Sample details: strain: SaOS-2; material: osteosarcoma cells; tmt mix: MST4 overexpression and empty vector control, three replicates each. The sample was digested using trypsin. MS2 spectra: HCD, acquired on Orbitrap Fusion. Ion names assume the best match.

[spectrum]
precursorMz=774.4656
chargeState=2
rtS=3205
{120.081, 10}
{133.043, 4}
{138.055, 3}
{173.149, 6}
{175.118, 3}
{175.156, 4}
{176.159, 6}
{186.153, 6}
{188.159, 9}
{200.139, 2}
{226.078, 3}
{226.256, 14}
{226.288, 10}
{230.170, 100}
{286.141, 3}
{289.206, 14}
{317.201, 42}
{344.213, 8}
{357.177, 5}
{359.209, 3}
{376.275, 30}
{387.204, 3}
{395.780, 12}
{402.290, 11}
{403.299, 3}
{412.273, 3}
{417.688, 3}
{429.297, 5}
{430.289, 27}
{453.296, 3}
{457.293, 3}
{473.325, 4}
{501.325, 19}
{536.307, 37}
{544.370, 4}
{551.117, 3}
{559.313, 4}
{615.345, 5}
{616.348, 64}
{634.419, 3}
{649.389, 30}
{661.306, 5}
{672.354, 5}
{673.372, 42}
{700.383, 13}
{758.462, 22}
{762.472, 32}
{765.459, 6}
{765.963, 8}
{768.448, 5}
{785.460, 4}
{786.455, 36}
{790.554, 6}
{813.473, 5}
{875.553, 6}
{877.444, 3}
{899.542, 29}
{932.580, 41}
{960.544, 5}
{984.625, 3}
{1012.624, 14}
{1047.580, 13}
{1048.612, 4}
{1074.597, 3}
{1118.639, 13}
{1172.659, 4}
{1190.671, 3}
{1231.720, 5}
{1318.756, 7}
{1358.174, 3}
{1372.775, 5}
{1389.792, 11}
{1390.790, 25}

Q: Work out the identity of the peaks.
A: 376.275 y1 | 536.307 y2 | 649.389 y3 | 762.472 y4 | 875.553 y5 | 932.580 y6 | 1118.639 y8 | 1231.720 y9 | 317.201 b1 | 430.289 b2 | 501.325 b3 | 616.348 b4 | 673.372 b5 | 786.455 b6 | 899.542 b7 | 1012.624 b8 | 1172.659 b9 | 412.273 b2-H2O | 768.448 b6-H2O | 289.206 a1 | 402.290 a2 | 473.325 a3 | 758.462 a6 | 984.625 a8 | 765.459 precursor-H2O 2+ | 765.963 precursor-NH3 2+ | 286.141 int DGI | 357.177 int LADG | 387.204 int LLC(cam) | 133.043 imm. C(cam) | 230.170 tag ion

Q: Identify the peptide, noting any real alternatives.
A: (tmt)-SLADGILLC(cam)K(tmt), 99%

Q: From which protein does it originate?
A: Plastin-1 (PLS1, Q14651), residues 158 to 167.

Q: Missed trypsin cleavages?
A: None present.